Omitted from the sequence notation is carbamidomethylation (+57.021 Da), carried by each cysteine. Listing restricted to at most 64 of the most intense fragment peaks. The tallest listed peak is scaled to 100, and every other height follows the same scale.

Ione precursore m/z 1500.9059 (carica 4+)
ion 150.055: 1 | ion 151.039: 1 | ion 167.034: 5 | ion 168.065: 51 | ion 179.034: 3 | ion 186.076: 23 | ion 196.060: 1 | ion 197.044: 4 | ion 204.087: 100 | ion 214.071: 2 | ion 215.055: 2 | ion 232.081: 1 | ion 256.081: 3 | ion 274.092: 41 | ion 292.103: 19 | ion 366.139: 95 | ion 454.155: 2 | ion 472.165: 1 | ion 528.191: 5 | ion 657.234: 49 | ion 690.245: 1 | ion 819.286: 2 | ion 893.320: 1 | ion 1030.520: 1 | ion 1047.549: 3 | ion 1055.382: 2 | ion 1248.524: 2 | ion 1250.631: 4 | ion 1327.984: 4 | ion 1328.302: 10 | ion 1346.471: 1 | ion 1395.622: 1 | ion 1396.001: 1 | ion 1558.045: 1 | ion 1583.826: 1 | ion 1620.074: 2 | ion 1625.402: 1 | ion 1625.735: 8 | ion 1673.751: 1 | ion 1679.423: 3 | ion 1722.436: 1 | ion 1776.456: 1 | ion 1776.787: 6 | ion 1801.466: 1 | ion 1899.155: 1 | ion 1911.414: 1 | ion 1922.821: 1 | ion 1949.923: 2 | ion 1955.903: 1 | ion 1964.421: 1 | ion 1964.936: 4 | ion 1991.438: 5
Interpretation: none found
Precursor neutral mass: 5999.594 Da

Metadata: Sample conditions: material: plasma. The enzyme used for digestion was trypsin. Precursors were fragmented using HCD.